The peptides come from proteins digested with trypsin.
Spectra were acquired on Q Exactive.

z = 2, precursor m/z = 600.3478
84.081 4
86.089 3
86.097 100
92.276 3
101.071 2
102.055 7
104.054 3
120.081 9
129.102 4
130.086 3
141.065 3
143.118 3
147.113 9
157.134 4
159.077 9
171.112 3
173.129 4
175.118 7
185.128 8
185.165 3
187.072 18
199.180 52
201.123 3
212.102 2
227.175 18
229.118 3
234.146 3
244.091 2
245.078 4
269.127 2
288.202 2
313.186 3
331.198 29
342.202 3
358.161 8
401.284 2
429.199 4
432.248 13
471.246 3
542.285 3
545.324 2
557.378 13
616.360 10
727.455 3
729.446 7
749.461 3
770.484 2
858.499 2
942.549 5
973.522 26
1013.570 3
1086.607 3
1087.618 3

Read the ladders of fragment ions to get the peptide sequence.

Precursor neutral mass is 1198.681 Da (m/z 600.3478, charge state 2+).

Stepping through the y ions from the C-terminus, beginning from water plus a proton (19.018):
y1 147.113: +128.095 = K
y2 234.146: +87.033 = S
y3 331.198: +97.052 = P
y4 432.248: +101.050 = T
y5 545.324: +113.076 = L/I
y6 616.360: +71.036 = A
y7 729.446: +113.086 = L/I
y8 858.499: +129.053 = E
y9 973.522: +115.023 = D
y10 1086.607: +113.085 = L/I
Whole peptide (MH+) minus the last y ion: 113.08 = L/I

For the b series, read from the N-terminus and start from a proton (1.007):
b2 227.175: +226.168 = maybe L/I + L/I
b3 342.202: +115.027 = D
b4 471.246: +129.044 = E

The match is IIDEIAITPSK (calculated mass 1198.681 Da). The masses do not tell L from I, so that choice is not read from the ladders.

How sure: very strong, 99%
Identified fragments: 86.097 -> imm L/I; 199.180 -> a2; 331.198 -> y3; 973.522 -> y9; 227.175 -> b2; 432.248 -> y4; 616.360 -> y6; 147.113 -> y1; 185.128 -> IA internal; 358.161 -> IDE internal; 102.055 -> imm E; 729.446 -> y7; 84.081 -> imm K-NH3; 245.078 -> DE internal; 429.199 -> DEIA internal; 129.102 -> y1-H2O; 157.134 -> IA-CO internal; 342.202 -> b3; 471.246 -> b4; 1087.618 -> y10 isotope; 1086.607 -> y10; 234.146 -> y2; 201.123 -> ID-CO internal; 313.186 -> y3-H2O; 130.086 -> y1-NH3; 229.118 -> ID internal; 858.499 -> y8; 545.324 -> y5